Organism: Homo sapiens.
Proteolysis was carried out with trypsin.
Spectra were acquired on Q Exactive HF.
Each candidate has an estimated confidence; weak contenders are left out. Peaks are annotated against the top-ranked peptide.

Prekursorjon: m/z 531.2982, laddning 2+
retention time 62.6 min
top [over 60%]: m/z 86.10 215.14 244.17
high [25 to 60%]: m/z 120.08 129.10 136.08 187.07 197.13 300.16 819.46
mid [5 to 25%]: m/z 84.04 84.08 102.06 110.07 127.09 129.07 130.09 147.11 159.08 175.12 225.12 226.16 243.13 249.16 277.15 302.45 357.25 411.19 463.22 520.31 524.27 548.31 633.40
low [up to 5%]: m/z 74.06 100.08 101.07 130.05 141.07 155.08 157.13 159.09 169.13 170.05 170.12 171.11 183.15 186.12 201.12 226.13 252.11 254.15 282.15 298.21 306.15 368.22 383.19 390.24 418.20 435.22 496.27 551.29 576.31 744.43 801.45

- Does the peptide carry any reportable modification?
  No reportable modification.

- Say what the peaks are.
  147.11 [y1] | 244.17 [y2] | 357.25 [y3] | 520.31 [y4] | 633.40 [y5] | 819.46 [y7] | 243.13 [b2] | 300.16 [b3] | 129.10 [y1-H2O] | 130.09 [y1-NH3] | 226.16 [y2-H2O] | 744.43 [y6-H2O] | 801.45 [y7-H2O] | 225.12 [b2-H2O] | 282.15 [b3-H2O] | 411.19 [b4-H2O] | 524.27 [b5-H2O] | 102.06 [a1] | 215.14 [a2] | 159.08 [int GE-CO] | 171.11 [int IG] | 187.07 [int GE] | 249.16 [int LY-CO] | 277.15 [int LY] | 463.22 [int GELY] | 84.04 [immonium E-H2O] | 84.08 [immonium K-NH3] | 86.10 [immonium L/I] | 136.08 [immonium Y]

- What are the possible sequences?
  EIGELYLPK
How sure: secure
Next best: -

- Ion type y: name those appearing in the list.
  y1, y2, y3, y4, y5 and y7.